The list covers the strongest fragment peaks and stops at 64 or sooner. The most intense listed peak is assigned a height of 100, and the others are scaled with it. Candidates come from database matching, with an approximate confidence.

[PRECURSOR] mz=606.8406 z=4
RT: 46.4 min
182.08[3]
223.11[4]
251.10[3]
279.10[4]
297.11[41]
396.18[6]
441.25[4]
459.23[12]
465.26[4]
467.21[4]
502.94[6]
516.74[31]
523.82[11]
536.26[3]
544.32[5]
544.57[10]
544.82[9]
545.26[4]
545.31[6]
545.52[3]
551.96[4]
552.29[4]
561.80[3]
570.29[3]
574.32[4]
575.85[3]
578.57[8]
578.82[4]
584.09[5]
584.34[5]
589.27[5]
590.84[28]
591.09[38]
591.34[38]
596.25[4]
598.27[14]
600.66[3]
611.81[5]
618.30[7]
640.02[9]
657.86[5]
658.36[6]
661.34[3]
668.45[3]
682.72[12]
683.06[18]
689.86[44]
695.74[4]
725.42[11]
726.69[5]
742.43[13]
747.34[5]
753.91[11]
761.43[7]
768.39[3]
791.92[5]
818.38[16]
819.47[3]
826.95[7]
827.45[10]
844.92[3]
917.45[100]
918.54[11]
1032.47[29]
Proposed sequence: SYKKVAAAVKGVLSAM[+15.9949]GRRSSEL
Conf.: fairly high
Modified residues: oxidation on M16 | Formula: C104H182N32O32S | Monoisotopic mass: 2423.3319 Da | Error: +0.6 ppm | Share of listed intensity explained: 41% | Bonds covered: 7 of 22 | From protein: Fe-assimilating protein 1 (h43, Q9LD42) | Residues: 317-339 | Protein's organism: Chlamydomonas reinhardtii | Neutral mass: 2423.333 Da | Stretches of unproven order: S1-Y2, V5-A8, G11-V12, L13-L23
Identified fragments: y13²⁺ (689.86), parent-CH4SO⁴⁺ isotope (591.09), parent-CH4SO⁴⁺ 2nd isotope (591.34), parent-CH4SO⁴⁺ (590.84), y20³⁺ isotope (683.06), y20³⁺ (682.72), b10²⁺ (523.82), y21³⁺ (725.42), b9 (918.54), y14²⁺ (753.91), y21⁴⁺ isotope (544.57), y19³⁺ (640.02), y21⁴⁺ 2nd isotope (544.82), y13-CH4SO²⁺ isotope (658.36), y14³⁺ (502.94), y21⁴⁺ (544.32), y13-CH4SO²⁺ (657.86), y11²⁺ (611.81), a2 (223.11), b8 (819.47), b2 (251.10)

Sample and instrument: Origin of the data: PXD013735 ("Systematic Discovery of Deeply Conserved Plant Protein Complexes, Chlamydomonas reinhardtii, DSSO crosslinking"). Sample source (organism): Chlamydomonas reinhardtii. Sample conditions: run type: fraction series; strain: UTEX 90; material: whole-cell native extract; treatment: DSSO crosslinking (0.5 mM, 1 hour); extract: size exclusion chromatography fraction of native extract; fraction: SEC fraction 15. The digesting enzyme was chymotrypsin. Acquisition details: instrument Orbitrap Fusion Lumos, fragmentation CID.